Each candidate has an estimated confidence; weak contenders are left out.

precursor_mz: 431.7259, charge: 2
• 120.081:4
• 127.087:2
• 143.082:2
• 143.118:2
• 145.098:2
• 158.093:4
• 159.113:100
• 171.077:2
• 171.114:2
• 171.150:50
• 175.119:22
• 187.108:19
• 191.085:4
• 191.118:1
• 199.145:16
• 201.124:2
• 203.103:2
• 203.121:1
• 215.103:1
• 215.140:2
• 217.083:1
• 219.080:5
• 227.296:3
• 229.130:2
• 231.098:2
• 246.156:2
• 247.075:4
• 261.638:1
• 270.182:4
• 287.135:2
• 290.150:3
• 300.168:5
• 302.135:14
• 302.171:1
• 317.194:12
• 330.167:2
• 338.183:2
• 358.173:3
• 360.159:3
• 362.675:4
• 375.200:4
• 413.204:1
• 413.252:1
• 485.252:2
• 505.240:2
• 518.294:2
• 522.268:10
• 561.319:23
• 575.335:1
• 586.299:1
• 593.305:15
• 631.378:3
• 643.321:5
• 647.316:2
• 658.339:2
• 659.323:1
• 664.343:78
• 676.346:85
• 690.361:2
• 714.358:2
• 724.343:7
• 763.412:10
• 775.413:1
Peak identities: [(175.119, "y1+ +R"), (246.156, "y2+ +A"), (317.194, "y3+ +A"), (561.319, "y5+ +MI"), (676.346, "y6+ +D"), (775.413, "y7+ +V"), (187.108, "b2+ +SV"), (302.135, "b3+ +D"), (158.093, "y1-NH3+"), (229.130, "y2-NH3+"), (300.168, "y3-NH3+"), (413.252, "y4-NH3+"), (658.339, "y6-H2O+"), (659.323, "y6-NH3+"), (330.167, "y6-NH3++"), (159.113, "a2+"), (143.082, "AA internal"), (215.103, "VD internal"), (219.080, "DM-CO internal"), (247.075, "DM internal"), (360.159, "DMI internal")]
Possible sequences:
  SVDMIAAR [confident, 99%]
Formula: C35H63N11O12S
Calculated monoisotopic mass: 861.4378 Da
Error: -0.7 ppm
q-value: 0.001
Neutral mass: 861.437 Da

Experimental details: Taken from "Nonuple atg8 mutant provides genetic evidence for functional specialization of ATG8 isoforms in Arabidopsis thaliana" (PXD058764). Sample origin: Arabidopsis thaliana. The sample: strain: Col-0; material: seedlings, 7-day-old; extract: streptavidin pull-down of biotinylated proteins, on-bead trypsin digest. Digestion of the proteins employed trypsin. Fragment spectra were generated by HCD and measured on Orbitrap Exploris 480.